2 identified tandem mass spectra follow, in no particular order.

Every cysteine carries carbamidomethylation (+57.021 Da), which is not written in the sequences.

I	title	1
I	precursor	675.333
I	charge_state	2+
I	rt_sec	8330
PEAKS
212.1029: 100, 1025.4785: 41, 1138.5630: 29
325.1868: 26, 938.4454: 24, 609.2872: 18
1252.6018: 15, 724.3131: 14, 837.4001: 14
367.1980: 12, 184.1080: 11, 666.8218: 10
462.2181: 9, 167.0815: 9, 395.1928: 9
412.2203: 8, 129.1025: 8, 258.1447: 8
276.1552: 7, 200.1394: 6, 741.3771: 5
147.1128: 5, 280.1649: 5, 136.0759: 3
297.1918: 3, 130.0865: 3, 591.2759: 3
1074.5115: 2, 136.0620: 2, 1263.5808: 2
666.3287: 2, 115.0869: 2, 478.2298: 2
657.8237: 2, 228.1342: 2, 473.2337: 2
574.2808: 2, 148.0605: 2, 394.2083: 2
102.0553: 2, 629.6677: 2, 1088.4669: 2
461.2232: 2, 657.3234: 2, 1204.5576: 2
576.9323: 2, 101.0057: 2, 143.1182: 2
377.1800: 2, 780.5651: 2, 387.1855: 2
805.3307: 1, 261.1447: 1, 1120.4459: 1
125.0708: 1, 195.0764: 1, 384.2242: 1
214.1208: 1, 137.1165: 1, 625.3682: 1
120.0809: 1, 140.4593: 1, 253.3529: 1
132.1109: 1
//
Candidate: PNLSTLDFGEEK
Match confidence: confident
Matched intensity: 84%
Fragment ions:
147.1128	y1
276.1552	y2
462.2181	y4
609.2872	y5
724.3131	y6
837.4001	y7
938.4454	y8
1025.4785	y9
1138.5630	y10
1252.6018	y11
212.1029	b2
325.1868	b3
412.2203	b4
741.3771	b7
1074.5115	b10
129.1025	y1-H2O
130.0865	y1-NH3
258.1447	y2-H2O
387.1855	y3-H2O
591.2759	y5-H2O
195.0764	b2-NH3
394.2083	b4-H2O
395.1928	b4-NH3
184.1080	a2
297.1918	a3
384.2242	a4
666.3287	prec-H2O^2
666.8218	prec-NH3^2
200.1394	NL-CO internal
228.1342	NL internal
102.0553	immonium E
120.0809	immonium F

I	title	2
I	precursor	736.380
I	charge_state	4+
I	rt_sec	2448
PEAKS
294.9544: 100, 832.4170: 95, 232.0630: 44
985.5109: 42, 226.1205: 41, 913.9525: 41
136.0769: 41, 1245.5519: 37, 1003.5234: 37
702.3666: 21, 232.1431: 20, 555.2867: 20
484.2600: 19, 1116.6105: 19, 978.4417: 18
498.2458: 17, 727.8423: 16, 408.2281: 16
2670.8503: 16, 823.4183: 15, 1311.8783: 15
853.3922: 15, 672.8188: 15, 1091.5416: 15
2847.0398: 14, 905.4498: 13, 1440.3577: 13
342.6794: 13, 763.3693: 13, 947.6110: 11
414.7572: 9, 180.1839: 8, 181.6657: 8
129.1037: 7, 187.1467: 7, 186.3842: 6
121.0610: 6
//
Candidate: RQQSTTLSTLYPSTSSLLTNHQHEGR
Match confidence: fairly confident
Matched intensity: 53%
Fragment ions:
232.1431	y2
498.2458	y4
763.3693	y6
978.4417	y8
1091.5416	y9
832.4170	y15^2
555.2867	y15^3
913.9525	y16^2
702.3666	b6
408.2281	b7^2
1003.5234	b9
1116.6105	b10
823.4183	y15-H2O^2
905.4498	y16-NH3^2
342.6794	b6-H2O^2
985.5109	b9-H2O
136.0769	immonium Y

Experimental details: Species of origin: Homo sapiens. Fragmentation by HCD.